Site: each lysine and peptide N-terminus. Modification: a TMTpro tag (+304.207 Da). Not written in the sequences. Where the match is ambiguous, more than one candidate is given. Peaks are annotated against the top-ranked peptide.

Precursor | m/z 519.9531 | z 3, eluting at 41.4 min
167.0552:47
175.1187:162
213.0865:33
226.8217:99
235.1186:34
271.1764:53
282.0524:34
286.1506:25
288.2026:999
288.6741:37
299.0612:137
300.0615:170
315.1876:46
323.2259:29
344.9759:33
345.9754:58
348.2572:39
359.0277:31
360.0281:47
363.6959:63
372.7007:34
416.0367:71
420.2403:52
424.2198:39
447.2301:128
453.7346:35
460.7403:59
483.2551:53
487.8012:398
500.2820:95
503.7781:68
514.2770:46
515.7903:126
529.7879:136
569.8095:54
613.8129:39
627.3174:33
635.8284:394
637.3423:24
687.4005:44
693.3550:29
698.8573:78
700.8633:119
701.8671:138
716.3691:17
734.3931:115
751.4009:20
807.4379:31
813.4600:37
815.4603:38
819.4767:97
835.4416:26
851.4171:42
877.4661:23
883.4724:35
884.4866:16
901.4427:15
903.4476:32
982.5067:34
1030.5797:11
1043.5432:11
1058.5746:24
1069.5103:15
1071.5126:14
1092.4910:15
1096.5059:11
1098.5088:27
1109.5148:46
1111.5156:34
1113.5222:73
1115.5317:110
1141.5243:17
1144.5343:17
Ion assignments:
175.1187 y(1) +R
288.2026 y(2) +L
500.2820 y(4) +PD
637.3423 y(5) +H
734.3931 y(6) +P
835.4416 y(7) +T
982.5067 y(8) +F
569.8095 y(9)^2 +R
420.2403 b(1) +D
288.6741 b(2)^2 +R
1058.5746 b(6)
529.7879 b(6)^2
635.8284 b(8)^2 +PD
271.1764 y(2)-NH3
483.2551 y(4)-NH3
807.4379 b(4)-NH3
627.3174 b(8)-NH3^2
1030.5797 a(6)
514.2770 precursor-NH3^3
213.0865 int PD
235.1186 int PH
Rank 1: DRFTPHPDLR
Match probability: 0.99
PTMs: only the fixed ones
Elemental formula: C63[13C]7H109N19[15N]2O19
Intensity explained: 45%
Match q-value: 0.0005
Measured neutral mass: 1556.837 Da
Order taken from the database: P7-D8

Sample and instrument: Protein digestion was performed with trypsin. Spectra from Orbitrap Fusion Lumos.